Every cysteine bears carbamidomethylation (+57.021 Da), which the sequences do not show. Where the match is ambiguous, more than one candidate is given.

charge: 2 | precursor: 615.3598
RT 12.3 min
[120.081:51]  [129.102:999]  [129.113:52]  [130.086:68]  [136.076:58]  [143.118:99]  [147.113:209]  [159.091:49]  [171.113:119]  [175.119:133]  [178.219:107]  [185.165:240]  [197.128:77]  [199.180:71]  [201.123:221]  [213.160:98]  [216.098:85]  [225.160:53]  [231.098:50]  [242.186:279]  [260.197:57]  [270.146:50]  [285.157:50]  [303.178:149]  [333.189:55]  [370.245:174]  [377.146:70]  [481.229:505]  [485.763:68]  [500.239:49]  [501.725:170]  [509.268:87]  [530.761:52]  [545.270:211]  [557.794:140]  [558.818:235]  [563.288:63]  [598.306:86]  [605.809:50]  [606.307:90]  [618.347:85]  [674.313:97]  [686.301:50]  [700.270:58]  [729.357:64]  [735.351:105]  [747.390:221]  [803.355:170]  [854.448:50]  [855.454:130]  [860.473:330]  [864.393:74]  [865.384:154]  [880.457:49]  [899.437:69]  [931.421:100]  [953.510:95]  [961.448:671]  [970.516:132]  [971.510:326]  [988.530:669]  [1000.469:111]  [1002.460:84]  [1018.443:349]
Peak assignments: y_1 at 147.113; y_2 at 260.197; y_5 at 618.347; y_6 at 747.390; y_7 at 860.473; y_8 at 988.530; y_9^2 at 558.818; b_2 at 242.186; b_3 at 370.245; b_8 at 970.516; b_8^2 at 485.763; y_1-H2O at 129.102; y_1-NH3 at 130.086; y_8-NH3 at 971.510; b_2-NH3 at 225.160; int(QIEE) at 500.239
Peptide call: LKQIEEQTIK, 0.99
Elemental formula: C54H96N14O18 | Calculated mass: 1228.7027 Da | Mass error: +1.9 ppm | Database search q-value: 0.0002 | Protein: Radixin (RDX, P35241) | Location: 351-360 | Measured neutral mass: 1228.705 Da

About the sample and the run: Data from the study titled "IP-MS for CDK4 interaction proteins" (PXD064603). The sample analysed here came from Homo sapiens. Flag immunoprecipitation-mass spectrometry was used to find proteins that interact with CDK4, seeking deubiquitinases that control CDK4 stability. HEK-293T cells were transfected with Flag-tagged CDK4 or an empty Flag vector and the anti-Flag pull-downs were compared. Sample conditions: strain: HEK-293T; material: cells; genotype: Flag-CDK4 overexpression; treatment: anti-Flag immunoprecipitation; time: 48 h after transfection; extract: Flag M2-agarose pull-down, SDS-PAGE. Protease used: trypsin. Spectra were recorded on Orbitrap Fusion Lumos using HCD fragmentation.